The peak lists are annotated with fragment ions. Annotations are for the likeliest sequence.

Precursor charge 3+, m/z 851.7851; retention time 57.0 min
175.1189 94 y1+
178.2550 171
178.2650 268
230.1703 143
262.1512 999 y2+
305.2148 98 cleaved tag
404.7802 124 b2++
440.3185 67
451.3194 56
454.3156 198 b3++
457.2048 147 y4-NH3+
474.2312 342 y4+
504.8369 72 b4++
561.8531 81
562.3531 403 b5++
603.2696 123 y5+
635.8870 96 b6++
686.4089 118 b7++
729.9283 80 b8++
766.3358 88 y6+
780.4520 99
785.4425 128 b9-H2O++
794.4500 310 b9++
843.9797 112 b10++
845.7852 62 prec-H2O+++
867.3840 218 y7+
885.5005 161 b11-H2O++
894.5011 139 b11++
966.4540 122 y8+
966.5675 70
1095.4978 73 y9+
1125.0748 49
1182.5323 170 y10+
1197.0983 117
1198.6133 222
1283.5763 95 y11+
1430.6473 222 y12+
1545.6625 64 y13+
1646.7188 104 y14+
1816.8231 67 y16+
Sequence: [+304.2071]-K[+304.2071]AVTDFTSEVTYEPDSR
How sure: secure, 99%
Elemental formula: C100[13C]14H179N23[15N]4O38 | Error: +3.1 ppm | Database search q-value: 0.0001 | Species: Mus musculus

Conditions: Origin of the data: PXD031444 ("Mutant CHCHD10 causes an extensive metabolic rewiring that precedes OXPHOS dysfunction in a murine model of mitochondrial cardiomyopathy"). Species of origin: Mus musculus. Sample conditions: material: heart. Protein digestion was performed with trypsin. Spectra were acquired by HCD fragmentation; the instrument was Orbitrap Fusion Lumos.